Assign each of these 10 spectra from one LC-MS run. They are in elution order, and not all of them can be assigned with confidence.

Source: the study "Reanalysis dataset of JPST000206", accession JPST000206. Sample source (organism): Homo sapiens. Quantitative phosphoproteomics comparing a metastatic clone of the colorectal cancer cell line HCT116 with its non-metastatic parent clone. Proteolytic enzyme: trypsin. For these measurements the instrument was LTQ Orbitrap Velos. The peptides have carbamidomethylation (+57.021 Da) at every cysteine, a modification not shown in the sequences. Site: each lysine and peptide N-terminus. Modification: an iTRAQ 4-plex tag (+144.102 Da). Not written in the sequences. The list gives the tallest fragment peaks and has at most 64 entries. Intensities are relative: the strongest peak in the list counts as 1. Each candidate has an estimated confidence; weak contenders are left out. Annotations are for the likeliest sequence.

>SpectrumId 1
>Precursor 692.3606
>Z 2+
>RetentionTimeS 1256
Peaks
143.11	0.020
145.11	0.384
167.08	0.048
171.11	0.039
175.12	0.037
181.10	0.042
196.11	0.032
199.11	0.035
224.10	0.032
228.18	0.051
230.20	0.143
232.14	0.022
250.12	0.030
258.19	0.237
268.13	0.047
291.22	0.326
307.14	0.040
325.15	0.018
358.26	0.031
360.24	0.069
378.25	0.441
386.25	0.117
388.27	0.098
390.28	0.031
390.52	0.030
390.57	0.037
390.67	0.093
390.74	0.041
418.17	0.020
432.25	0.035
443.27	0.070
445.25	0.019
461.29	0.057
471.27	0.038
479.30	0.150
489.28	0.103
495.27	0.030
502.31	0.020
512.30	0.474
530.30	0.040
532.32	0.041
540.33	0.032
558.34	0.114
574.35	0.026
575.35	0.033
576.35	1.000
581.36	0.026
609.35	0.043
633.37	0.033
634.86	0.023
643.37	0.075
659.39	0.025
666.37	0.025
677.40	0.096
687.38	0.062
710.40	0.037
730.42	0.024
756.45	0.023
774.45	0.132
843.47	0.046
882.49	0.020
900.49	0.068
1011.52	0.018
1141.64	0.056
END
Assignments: y1 +K (291.22); y2 +S (378.25); y3 +T (479.30); y4 +P (576.35); y5 +T (677.40); y6 +P (774.45); b1 +L (258.19); b2 +Q (386.25); b3 +G (443.27); y2-H2O (360.24); y3-H2O (461.29); y4-H2O (558.34); y5-H2O (659.39); y7-H3PO4 (843.47); y8-H3PO4 (900.49); b4-H3PO4 (512.30); b5-H3PO4 (609.35); b6-H3PO4 (710.40); a1 (230.20); a2 (358.26); parent-H3PO4 2+ (643.37); int. PT-CO (171.11); int. PT-H2O (181.10); int. PT (199.11)
Best match: LQGS[+79.9663]PTPTSK (almost certain, 99%)
Observed mass: 1382.707 Da
Order not shown by the fragments: none

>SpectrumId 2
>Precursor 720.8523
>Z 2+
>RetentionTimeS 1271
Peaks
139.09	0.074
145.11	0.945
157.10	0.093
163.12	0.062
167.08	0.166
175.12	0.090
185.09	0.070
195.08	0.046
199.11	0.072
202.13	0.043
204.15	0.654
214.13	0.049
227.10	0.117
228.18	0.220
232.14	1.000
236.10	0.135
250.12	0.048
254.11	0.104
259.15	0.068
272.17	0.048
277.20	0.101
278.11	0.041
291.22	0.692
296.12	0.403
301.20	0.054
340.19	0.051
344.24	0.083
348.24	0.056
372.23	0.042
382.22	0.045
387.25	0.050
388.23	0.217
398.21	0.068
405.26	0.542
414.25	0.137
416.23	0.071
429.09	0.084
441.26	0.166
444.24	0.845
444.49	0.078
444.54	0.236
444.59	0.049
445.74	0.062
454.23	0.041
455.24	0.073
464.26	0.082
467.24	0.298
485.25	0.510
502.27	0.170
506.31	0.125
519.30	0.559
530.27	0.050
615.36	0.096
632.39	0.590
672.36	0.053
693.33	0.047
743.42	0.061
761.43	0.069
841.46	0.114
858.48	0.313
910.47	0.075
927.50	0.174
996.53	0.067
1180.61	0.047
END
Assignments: y1 +K (291.22); y2 +N (405.26); y3 +N (519.30); y4 +L (632.39); y5 +E (761.43); y6 +P (858.48); b1 +S (232.14); b3 +PS (416.23); y2-H2O (387.25); y3-NH3 (502.27); y4-NH3 (615.36); y5-H2O (743.42); y6-NH3 (841.46); y7-H3PO4 (927.50); y7-H3PO4 2+ (464.26); b3-H2O (398.21); b4-H3PO4 (485.25); a1 (204.15); a2 (301.20); a3 (388.23); int. PS-CO (157.10); int. PS-H2O (167.08); int. PS (185.09); int. PE-CO (199.11); int. PE (227.10); int. PEL (340.19); int. PELN (454.23); cleaved tag (145.11)
Best match: SPSS[+79.9663]PELNNK (almost certain, 99%)
Observed mass: 1439.690 Da
Order not shown by the fragments: P2-S3

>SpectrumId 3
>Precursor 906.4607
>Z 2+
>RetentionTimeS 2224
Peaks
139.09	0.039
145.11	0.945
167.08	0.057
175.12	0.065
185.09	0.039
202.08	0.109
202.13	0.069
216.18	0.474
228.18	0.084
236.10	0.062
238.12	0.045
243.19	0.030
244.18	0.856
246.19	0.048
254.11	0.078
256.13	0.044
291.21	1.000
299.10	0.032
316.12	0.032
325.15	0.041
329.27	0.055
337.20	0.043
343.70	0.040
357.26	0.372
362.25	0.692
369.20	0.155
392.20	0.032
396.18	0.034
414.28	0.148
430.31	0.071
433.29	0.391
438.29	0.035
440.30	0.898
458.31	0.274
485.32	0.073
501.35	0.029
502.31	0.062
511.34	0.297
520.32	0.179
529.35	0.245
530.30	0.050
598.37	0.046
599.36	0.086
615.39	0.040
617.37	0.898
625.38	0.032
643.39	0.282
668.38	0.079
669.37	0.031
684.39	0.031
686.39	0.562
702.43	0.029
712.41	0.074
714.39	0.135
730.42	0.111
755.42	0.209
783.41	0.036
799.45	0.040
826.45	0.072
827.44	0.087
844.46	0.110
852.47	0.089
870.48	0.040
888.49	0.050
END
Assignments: y1 +K (291.21); y2 +A (362.25); y3 +A (433.29); y4 +S (520.32); y5 +P (617.37); b1 +V (244.18); b2 +L (357.26); b3 +T (458.31); b4 +A (529.35); b5 +N (643.39); b6 +S (730.42); b7 +N (844.46); y4-H2O (502.31); y5-H2O (599.36); y6-H3PO4 (686.39); y8-H3PO4 (870.48); b3-H2O (440.30); b4-H2O (511.34); b5-H2O (625.38); b6-H2O (712.41); b7-H2O (826.45); b7-NH3 (827.44); a1 (216.18); a2 (329.27); a3 (430.31); a4 (501.35); a6 (702.43); int. PS-H2O (167.08); int. PS (185.09); int. NS (202.08); int. PSA-H2O (238.12); int. PSA (256.13); int. NSN (316.12); cleaved tag (145.11)
Best match: VLTANSNPSS[+79.9663]PSAAK (highly likely, 95%)
Observed mass: 1810.907 Da
Order not shown by the fragments: P8-S10

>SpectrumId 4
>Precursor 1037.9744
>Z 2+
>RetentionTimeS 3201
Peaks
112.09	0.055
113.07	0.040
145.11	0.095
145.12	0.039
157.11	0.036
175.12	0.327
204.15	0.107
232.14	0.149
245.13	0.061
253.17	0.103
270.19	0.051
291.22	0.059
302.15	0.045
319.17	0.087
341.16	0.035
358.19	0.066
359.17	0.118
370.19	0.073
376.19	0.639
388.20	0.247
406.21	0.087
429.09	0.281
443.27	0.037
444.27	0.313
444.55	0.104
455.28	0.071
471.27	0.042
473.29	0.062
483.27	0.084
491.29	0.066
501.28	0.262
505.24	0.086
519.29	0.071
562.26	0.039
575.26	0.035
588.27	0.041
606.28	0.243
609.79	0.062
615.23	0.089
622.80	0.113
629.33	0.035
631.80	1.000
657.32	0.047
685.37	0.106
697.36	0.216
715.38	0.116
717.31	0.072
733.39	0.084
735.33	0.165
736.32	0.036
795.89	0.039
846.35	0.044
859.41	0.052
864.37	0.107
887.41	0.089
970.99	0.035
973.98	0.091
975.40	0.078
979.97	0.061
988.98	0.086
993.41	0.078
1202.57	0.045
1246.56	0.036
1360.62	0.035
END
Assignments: y1 +R (175.12); y4 +GGS (376.19); y5 +E (505.24); y6 +T (606.28); y7 +E (735.33); y8 +E (864.37); y9 +E (993.41); y10 2+ +R (575.26); y11 2+ +I (631.80); b1 +S (232.14); b2 +S (319.17); y1-H2O (157.11); y2-NH3 (245.13); y3-NH3 (302.15); y4-H2O (358.19); y4-NH3 (359.17); y6-H2O (588.27); y7-H2O (717.31); y8-H2O (846.35); y9-H2O (975.40); y11-H2O 2+ (622.80); b3-H3PO4 (388.20); b4-H3PO4 (501.28); b6-H3PO4 (715.38); a1 (204.15); parent-H3PO4 2+ (988.98); int. IR (270.19); imm(R-NH3) (112.09)
Best match: SSS[+79.9663]LVDIREEETEGGSR (more likely than not, 70%); or SS[+79.9663]SLVDIREEETEGGSR (less likely, 30%)
The doubt is over which residue is modified.
Observed mass: 2073.934 Da

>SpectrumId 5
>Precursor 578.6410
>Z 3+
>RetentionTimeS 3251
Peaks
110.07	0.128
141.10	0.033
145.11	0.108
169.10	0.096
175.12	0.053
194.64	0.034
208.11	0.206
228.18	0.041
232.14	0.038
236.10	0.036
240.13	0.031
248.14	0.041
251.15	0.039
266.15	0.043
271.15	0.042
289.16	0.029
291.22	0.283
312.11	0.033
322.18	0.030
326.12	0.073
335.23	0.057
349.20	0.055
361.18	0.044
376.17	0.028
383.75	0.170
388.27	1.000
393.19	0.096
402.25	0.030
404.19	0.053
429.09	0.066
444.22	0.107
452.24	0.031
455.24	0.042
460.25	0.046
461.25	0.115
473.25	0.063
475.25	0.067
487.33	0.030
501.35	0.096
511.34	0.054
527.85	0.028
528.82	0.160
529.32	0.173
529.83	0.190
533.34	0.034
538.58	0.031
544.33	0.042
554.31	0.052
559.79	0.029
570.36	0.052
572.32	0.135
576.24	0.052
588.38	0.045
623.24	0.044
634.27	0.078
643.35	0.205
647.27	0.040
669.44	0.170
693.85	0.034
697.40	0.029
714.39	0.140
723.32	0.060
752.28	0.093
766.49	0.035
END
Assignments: y1 +K (291.22); y2 +P (388.27); y2 2+ (194.64); y3 +I (501.35); y5 +PA (669.44); y5 2+ (335.23); y6 +P (766.49); y6 2+ (383.75); b2 +GS (289.16); b4 +PS (473.25); b5 +V (572.32); b6 +A (643.35); b7 +A (714.39); b2-H2O (271.15); b4-H2O (455.24); b5-H2O (554.31); int. PA-CO (141.10); int. PA (169.10); int. PPA (266.15); cleaved tag (145.11)
Best match: GSPSVAASS[+79.9663]PPAIPK (highly likely, 85%); or GSPSVAAS[+79.9663]SPPAIPK (less likely, 15%)
The doubt is over which residue is modified.
Observed mass: 1732.901 Da
Order not shown by the fragments: G1-S2, P3-S4, S8-S9, P11-A12

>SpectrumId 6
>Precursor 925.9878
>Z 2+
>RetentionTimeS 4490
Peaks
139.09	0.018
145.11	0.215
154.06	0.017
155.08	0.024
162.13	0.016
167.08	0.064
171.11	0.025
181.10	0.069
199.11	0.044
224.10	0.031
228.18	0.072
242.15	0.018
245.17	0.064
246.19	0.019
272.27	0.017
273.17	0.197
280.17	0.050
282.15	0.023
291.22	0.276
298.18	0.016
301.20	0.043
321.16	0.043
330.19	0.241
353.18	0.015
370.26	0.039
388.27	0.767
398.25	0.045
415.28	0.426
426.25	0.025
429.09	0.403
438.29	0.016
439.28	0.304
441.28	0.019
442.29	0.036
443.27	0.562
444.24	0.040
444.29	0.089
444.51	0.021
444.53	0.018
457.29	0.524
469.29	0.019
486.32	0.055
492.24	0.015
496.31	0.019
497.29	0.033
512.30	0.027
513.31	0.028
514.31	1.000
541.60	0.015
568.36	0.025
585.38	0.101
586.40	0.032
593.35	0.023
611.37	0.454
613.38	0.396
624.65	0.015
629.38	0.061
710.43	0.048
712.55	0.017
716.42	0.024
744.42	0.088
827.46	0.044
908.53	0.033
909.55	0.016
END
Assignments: y1 +K (291.22); y2 +P (388.27); b1 +Q (273.17); b2 +G (330.19); b3 +I (443.27); b4 +A (514.31); b5 +V (613.38); b6 +M (744.42); y2-H2O (370.26); y3-H3PO4 (457.29); y5-H3PO4 (611.37); y6-H3PO4 (710.43); y8-H3PO4 (908.53); b3-NH3 (426.25); b4-NH3 (497.29); b7-H2O (827.46); a1 (245.17); a3 (415.28); a4 (486.32); a5 (585.38); int. PG (155.08); int. GI (171.11); int. TP-H2O (181.10); int. TP (199.11); int. GIA (242.15); int. PTV-H2O (280.17); int. PTV (298.18)
Best match: QGIAVMTPTVPGS[+79.9663]PK (more likely than not, 80%); or QGIAVMT[+79.9663]PTVPGSPK (less likely, 15%)
The doubt is over which residue is modified.
Observed mass: 1849.961 Da

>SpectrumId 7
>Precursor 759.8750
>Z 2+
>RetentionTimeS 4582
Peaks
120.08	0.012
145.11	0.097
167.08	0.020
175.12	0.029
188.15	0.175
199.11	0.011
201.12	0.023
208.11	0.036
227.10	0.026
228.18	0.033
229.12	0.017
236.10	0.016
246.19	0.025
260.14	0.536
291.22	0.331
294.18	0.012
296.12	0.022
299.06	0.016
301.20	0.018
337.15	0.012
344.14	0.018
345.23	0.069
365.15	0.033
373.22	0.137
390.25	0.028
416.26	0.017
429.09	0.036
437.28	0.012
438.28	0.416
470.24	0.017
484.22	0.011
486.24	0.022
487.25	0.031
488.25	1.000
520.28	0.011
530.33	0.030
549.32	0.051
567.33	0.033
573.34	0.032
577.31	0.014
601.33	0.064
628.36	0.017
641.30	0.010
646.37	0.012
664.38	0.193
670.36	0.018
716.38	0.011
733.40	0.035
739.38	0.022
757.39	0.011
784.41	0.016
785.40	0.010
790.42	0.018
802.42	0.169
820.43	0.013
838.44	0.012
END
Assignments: y1 +K (291.22); y2 +F (438.28); y3 +E (567.33); y4 +P (664.38); b1 +D (260.14); b2 +I (373.22); b3 +D (488.25); b4 +I (601.33); y3-H2O (549.32); y4-H2O (646.37); y5-H3PO4 (733.40); y6-H3PO4 (820.43); b3-H2O (470.24); b5-H2O (670.36); b6-H3PO4 (757.39); a2 (345.23); a4 (573.34); int. PE-CO (199.11); int. IS (201.12); int. PE (227.10); int. ID (229.12); imm(F) (120.08); cleaved tag (145.11)
Best match: DIDISS[+79.9663]PEFK (more likely than not, 75%); or DIDIS[+79.9663]SPEFK (less likely, 15%)
The doubt is over which residue is modified.
Observed mass: 1517.735 Da

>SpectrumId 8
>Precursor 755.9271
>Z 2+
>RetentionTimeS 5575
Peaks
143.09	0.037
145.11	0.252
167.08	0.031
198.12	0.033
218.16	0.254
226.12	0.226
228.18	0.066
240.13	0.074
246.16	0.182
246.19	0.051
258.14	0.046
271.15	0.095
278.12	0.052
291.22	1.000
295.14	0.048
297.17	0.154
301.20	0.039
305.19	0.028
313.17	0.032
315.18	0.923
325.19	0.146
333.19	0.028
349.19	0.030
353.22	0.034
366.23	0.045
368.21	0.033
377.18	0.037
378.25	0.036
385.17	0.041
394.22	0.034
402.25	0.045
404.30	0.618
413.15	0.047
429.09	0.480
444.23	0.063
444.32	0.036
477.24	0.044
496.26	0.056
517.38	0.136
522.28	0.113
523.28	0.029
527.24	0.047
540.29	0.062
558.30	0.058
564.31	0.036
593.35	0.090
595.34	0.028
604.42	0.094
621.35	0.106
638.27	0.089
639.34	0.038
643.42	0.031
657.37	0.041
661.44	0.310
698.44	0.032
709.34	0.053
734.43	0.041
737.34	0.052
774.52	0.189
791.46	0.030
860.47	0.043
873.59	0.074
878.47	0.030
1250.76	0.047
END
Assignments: y1 +K (291.22); y2 +L (404.30); y3 +I (517.38); y4 +S (604.42); y5 +G (661.44); y6 +L (774.52); y7 +V (873.59); b1 +T (246.16); b2 +S[+79.9663] (413.15); b4 +PQ (638.27); b5 +V (737.34); y5-H2O (643.42); b2-H3PO4 (315.18); b4-H3PO4 (540.29); a1 (218.16); a5 (709.34); int. PQ-CO (198.12); int. PQ (226.12); int. LGS-H2O (240.13); int. LGS (258.14); int. PQV (325.19); cleaved tag (145.11)
Best match: TS[+79.9663]PQVLGSILK (almost certain, 99%)
Observed mass: 1509.840 Da
Order not shown by the fragments: P3-Q4

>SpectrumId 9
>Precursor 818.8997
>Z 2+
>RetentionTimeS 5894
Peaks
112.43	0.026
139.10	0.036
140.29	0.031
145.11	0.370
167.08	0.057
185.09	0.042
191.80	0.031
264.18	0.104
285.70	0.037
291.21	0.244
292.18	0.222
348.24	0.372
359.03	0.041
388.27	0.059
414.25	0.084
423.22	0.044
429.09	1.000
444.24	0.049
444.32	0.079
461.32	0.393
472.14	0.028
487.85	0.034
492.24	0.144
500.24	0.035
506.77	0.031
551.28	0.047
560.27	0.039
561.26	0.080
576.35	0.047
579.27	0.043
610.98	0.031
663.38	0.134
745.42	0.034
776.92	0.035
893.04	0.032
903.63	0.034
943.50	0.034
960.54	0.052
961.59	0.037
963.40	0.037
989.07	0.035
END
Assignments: y1 +K (291.21); y2 +G (348.24); y3 +L (461.32); y4 +D (576.35); y5 +S (663.38); y8 +PSL (960.54); b1 +F (292.18); b2 +M (423.22); b3-H3PO4 (492.24); b4-H3PO4 (579.27); a1 (264.18); int. SP-H2O (167.08); int. SP (185.09); int. PSLSD (500.24); cleaved tag (145.11)
Best match: FMS[+79.9663]SPSLSDLGK (more likely than not, 75%); or FMSS[+79.9663]PSLSDLGK (less likely, 25%)
The doubt is over which residue is modified.
Observed mass: 1635.785 Da

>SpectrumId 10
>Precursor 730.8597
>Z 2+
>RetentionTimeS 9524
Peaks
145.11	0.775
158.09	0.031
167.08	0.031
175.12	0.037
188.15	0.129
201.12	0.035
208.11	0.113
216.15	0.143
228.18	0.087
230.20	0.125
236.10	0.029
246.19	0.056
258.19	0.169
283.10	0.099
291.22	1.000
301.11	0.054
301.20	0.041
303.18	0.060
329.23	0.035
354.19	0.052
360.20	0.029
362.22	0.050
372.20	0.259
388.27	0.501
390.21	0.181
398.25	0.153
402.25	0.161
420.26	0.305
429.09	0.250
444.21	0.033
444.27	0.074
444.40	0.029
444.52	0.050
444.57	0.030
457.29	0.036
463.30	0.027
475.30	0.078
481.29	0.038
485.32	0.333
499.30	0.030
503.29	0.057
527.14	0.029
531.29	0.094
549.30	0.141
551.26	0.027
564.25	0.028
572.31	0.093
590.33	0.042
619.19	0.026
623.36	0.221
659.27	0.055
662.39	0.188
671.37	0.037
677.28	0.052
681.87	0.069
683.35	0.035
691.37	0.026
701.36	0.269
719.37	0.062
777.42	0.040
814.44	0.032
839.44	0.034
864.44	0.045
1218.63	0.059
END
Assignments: y1 +K (291.22); y2 +E (420.26); y3 +E (549.30); y4 +I (662.39); y5 +D (777.42); y6 +S (864.44); b1 +L (258.19); b2 +A (329.23); y2-H2O (402.25); y3-H2O (531.29); b3-H3PO4 (398.25); b4-H3PO4 (499.30); b6-H3PO4 (701.36); b7-H3PO4 (814.44); a1 (230.20); parent-H3PO4 2+ (681.87); cleaved tag (145.11)
Best match: LAS[+79.9663]TSDIEEK (highly likely, 95%)
Observed mass: 1459.705 Da
Order not shown by the fragments: S3-T4